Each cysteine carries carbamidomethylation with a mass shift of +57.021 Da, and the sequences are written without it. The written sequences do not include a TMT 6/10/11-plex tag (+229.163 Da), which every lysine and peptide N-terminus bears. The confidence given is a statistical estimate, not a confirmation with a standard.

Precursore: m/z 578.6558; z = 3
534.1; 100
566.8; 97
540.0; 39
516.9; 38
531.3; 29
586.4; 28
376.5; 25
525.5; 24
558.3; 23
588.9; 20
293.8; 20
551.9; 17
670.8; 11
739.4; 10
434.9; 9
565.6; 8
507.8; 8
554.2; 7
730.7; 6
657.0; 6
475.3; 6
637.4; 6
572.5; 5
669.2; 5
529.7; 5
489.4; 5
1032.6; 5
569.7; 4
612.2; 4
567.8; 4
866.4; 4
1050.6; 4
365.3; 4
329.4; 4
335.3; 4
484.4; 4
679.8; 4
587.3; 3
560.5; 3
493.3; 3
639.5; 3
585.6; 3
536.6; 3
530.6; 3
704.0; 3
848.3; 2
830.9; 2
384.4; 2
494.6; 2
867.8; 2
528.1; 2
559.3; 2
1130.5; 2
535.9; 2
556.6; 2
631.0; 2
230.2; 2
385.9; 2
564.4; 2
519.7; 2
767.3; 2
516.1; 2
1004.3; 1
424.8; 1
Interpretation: GIGTPPNTT[Phospho]PIK - 0.98
Mods: phosphorylation on T9 | Formula: C69[13C]8H131N16[15N]2O24P | Monoisotopic mass: 1732.9530 Da | Error: -4.3 ppm | Share of listed intensity explained: 37% | Bond coverage: 7 of 11 | Species: Homo sapiens | Precursor neutral mass: 1732.946 Da | Order taken from the database: G1-G3, P5-N7
Identified fragments: [(489.4, "y2"), (586.4, "y3"), (293.8, "y3 2+"), (384.4, "y4 2+"), (434.9, "y5 2+"), (588.9, "y8 2+"), (639.5, "y9 2+"), (558.3, "b4"), (866.4, "b7"), (484.4, "b8 2+"), (679.8, "b11 2+"), (335.3, "y4-H3PO4 2+"), (531.3, "y7-H2O 2+"), (637.4, "b5-H2O"), (1050.6, "b9-H3PO4"), (670.8, "b11-H2O 2+"), (376.5, "b6 2+ or y1"), (540.0, "y8-H3PO4 2+ or y7 2+"), (559.3, "b4 isotope"), (587.3, "y3 isotope")]

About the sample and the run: Sample: Homo sapiens. Sample details: strain: HEK293T; material: cells; extract: phosphopeptide enrichment (Fe-NTA); fraction: 6. The proteins underwent trypsin digestion. Precursors were fragmented using CID; instrument: Orbitrap Fusion Lumos. Fragments were measured at unit resolution, so match them within 0.5 m/z.